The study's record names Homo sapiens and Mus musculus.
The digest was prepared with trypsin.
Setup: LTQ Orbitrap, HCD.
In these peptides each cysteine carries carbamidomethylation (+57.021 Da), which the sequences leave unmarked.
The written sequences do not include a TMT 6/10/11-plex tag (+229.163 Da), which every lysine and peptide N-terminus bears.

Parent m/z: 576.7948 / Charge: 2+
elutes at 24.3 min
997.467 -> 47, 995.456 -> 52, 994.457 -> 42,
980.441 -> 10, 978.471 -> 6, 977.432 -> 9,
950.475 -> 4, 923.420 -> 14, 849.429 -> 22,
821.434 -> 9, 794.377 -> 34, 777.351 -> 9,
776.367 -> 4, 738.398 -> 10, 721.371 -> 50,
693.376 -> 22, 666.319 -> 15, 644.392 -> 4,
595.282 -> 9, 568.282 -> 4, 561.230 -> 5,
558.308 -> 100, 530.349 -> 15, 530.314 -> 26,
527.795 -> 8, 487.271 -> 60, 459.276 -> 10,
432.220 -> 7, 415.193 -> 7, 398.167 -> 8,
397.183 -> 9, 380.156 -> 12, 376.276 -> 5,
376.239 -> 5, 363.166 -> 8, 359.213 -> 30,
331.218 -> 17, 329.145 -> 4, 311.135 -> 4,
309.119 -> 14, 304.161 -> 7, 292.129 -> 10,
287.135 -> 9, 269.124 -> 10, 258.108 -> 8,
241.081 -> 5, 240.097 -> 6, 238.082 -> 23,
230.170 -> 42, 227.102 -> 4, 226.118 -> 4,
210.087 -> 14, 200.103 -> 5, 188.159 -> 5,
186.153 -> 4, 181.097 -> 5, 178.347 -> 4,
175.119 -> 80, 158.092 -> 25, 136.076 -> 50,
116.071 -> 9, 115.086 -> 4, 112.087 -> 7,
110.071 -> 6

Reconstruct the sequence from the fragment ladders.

The precursor at m/z 576.7948 with charge 2+ has a neutral mass of 1151.575 Da.

y-ion ladder, read starting at the C-terminus, from H2O plus a proton (19.018):
y1 175.119: +156.101 = R
y2 304.161: +129.042 = E
y3 432.220: +128.059 = Q
y4 595.282: +163.062 = Y
y5 666.319: +71.037 = A
y6 794.377: +128.058 = Q
From the last y ion up to MH+: 358.21 = E with the terminal +229.16

b series from the N-terminal end, starting value H+ (1.007):
b1 359.213: +358.206 = E with the terminal +229.16
b2 487.271: +128.058 = Q
b3 558.308: +71.037 = A
b4 721.371: +163.063 = Y
b5 849.429: +128.058 = Q
b6 978.471: +129.042 = E
Last b ion to whole peptide (MH+, less water): 156.10 = R

For the matched peptide, EQAYQER, the calculated mass is 1151.577 Da.

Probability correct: 0.99
Labelled peaks:
y1 175.119
y2 304.161
y3 432.220
y4 595.282
y5 666.319
y6 794.377
b1 359.213
b2 487.271
b3 558.308
b4 721.371
b5 849.429
b6 978.471
y1-NH3 158.092
y2-NH3 287.135
y3-NH3 415.193
y6-H2O 776.367
y6-NH3 777.351
a1 331.218
a2 459.276
a3 530.314
a4 693.376
a5 821.434
a6 950.475
p-NH3++ 568.282
int QA 200.103
int QE-H2O 240.097
int QE 258.108
int YQ 292.129
int QAY 363.166
Imm-R-NH3 112.087
Imm-Y 136.076
intact tag 230.170